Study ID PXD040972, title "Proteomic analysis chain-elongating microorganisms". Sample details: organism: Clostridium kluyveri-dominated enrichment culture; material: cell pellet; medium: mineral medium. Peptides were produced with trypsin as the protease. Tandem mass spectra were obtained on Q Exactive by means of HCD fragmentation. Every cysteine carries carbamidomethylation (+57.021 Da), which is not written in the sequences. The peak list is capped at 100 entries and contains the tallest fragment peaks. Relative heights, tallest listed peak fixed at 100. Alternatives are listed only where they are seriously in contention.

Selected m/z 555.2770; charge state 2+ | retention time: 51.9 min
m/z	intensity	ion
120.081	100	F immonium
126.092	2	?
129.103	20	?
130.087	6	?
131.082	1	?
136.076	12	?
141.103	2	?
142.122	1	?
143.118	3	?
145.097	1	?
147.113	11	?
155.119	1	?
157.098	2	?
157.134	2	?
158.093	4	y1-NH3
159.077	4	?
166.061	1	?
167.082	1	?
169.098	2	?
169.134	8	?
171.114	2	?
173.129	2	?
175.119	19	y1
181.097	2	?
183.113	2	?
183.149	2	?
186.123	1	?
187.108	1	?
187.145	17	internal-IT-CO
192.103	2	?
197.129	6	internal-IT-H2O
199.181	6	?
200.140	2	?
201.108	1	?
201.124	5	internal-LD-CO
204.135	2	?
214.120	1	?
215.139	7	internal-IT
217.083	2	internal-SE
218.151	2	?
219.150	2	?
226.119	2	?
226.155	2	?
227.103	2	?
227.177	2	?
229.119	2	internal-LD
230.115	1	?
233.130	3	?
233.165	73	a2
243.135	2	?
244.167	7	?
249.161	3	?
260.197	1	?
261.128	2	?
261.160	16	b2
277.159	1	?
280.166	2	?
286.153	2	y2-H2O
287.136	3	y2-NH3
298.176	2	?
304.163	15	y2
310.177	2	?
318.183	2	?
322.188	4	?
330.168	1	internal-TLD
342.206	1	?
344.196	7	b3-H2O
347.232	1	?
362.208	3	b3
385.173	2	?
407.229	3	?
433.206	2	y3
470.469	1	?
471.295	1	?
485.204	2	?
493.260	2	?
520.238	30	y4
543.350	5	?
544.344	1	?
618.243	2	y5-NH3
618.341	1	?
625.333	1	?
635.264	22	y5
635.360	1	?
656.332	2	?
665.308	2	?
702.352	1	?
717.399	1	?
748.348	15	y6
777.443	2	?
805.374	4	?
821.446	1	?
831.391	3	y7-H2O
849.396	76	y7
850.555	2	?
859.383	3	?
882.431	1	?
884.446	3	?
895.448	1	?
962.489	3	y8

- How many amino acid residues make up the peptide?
  The peptide is 9 residues long.

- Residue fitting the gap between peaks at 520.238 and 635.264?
  Between the peaks lies a gap of 115.026, matching aspartate (D), for which the residue mass is 115.027.

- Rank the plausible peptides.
  FITLDSEER
Posterior probability: 0.99
Competing matches: nothing close

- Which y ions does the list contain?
  y1, y2, y3, y4, y5, y6, y7 and y8.

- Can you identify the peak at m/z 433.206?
  m/z 433.206, ion y3, the last 3 residues (EER), charge 1+.

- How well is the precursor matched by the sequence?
  The theoretical m/z is 555.2773, which gives an error of -0.5 ppm.